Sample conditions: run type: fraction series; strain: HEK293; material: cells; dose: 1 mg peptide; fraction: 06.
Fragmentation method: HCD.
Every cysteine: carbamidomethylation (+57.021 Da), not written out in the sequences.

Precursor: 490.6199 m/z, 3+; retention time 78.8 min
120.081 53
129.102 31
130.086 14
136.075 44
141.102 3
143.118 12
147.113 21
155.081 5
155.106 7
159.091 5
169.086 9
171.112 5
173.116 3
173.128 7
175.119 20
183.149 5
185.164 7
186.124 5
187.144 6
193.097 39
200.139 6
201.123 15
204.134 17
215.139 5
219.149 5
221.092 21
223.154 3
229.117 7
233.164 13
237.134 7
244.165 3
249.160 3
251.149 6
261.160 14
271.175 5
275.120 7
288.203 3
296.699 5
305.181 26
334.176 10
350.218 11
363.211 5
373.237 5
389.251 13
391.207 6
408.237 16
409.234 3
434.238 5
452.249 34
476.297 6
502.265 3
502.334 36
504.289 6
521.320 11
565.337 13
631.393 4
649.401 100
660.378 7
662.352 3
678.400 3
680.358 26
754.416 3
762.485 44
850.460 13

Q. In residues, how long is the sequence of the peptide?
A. Peptide length = 13 residues.

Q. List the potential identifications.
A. [Carbamyl]-KVHLVGIDIFTGK, probability 99%

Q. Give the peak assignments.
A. 147.113 y1, 204.134 y2, 305.181 y3, 452.249 y4, 565.337 y5, 680.358 y6, 850.460 y8, 271.175 b2, 408.237 b3, 521.320 b4, 261.160 b4^2, 129.102 y1-H2O, 130.086 y1-NH3, 186.124 y2-H2O, 434.238 y4-H2O, 662.352 y6-H2O, 391.207 b3-NH3, 504.289 b4-NH3, 660.378 b6-NH3, 350.218 int VHL, 120.081 immonium F

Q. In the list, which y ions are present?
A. y1, y2, y3, y4, y5, y6 and y8.

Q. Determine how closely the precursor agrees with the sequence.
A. Calc. m/z 490.6207, error -1.6 ppm.

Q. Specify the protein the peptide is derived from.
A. Eukaryotic translation initiation factor 5A-1 (EIF5A, P63241), residues 55 to 67; it is shared, with other genes numbering 2.

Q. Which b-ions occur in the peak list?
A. b2, b3 and b4.